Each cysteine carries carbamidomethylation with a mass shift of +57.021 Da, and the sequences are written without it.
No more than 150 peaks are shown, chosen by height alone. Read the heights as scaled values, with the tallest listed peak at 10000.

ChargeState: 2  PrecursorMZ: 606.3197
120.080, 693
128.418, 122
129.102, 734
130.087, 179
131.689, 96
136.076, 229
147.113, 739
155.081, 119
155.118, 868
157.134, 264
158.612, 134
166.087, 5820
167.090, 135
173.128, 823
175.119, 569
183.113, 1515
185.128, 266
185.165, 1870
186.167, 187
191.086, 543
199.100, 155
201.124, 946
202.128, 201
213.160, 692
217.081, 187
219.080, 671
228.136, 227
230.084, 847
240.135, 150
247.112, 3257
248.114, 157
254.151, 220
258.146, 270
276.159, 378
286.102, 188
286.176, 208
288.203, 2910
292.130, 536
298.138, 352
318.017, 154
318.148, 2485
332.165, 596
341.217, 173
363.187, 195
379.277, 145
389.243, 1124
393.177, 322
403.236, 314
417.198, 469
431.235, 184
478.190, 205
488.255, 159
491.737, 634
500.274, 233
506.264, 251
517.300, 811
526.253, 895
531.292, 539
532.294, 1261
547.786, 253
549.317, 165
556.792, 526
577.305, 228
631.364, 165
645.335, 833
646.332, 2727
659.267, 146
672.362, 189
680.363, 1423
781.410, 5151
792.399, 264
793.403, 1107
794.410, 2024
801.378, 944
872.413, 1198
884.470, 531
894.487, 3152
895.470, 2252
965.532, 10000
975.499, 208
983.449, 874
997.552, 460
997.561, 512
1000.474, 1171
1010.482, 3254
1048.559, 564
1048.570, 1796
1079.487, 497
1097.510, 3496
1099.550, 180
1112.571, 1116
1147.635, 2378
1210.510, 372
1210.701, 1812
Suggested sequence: VM(ox)ALTYQLEK
Match probability: 0.99
PTMs: oxidation on M2 | Precursor error: -1.6 ppm | Matched intensity: 41% | Bond coverage: 9 of 9 | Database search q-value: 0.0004 | Precursor neutral mass: 1210.625 Da | Order not shown by the fragments: none
Labelled peaks: 129.10 y1-H2O | 130.09 y1-NH3 | 136.08 immonium Y | 147.11 y1 | 183.11 b2-CH4SO | 247.11 b2 | 248.11 b2 isotope | 254.15 b3-CH4SO | 258.15 y2-H2O | 276.16 y2 | 286.18 int. ALT | 318.15 b3 | 332.17 int. M(ox)AL | 389.24 y3 | 393.18 int. TYQ | 403.24 a4 | 431.24 b4 | 500.27 y4-NH3 | 506.26 int. LTYQ | 517.30 y4 | 547.79 y9-H2O++ | 556.79 y9++ | 680.36 y5 | 781.41 y6 | 894.49 y7 | 965.53 y8 | 1048.57 y9-CH4SO | 1112.57 y9

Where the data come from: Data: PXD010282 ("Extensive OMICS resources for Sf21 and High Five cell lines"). The study's record names Spodoptera frugiperda and Trichoplusia ni. The enzyme used for digestion was trypsin. Charge deconvolution was applied to those fragments whose charge was readable.